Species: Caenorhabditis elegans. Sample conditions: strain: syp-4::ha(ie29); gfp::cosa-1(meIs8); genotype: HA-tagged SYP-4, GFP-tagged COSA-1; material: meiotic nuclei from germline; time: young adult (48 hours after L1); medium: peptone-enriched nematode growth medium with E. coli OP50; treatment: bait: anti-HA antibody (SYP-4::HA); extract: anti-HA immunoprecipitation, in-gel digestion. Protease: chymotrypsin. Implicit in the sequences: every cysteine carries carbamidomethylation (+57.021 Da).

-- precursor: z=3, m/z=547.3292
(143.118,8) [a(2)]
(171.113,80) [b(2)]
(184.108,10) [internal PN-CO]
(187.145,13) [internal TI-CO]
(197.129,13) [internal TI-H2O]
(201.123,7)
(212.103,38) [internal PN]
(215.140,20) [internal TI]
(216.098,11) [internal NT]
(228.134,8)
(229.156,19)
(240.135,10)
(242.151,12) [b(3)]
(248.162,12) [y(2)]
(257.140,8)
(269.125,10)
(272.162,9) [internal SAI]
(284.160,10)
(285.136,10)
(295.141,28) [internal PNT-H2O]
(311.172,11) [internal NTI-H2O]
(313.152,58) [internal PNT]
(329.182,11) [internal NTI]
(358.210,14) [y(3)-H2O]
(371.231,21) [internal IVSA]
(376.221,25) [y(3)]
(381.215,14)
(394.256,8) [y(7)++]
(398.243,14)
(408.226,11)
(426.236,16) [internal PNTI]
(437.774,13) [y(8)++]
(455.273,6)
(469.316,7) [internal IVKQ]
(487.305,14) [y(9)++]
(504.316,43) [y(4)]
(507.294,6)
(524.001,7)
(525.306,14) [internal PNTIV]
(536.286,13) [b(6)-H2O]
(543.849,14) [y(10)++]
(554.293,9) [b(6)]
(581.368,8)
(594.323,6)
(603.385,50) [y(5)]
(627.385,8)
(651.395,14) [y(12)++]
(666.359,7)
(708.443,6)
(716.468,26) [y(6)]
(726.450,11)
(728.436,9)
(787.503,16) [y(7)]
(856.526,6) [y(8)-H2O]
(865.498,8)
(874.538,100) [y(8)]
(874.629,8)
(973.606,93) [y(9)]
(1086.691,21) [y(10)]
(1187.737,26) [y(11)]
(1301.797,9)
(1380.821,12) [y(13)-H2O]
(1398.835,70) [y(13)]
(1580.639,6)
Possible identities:
1) LGAPNTIVSAIVKQTK: 99%
Calculated monoisotopic mass: 1638.9669 Da | Share of listed intensity explained: 81% | Backbone bonds with an ion: 13 of 15 | Measured neutral mass: 1638.966 Da | Peptide ends: one end was not made by the enzyme | Stretches of unproven order: L1-G2, T15-K16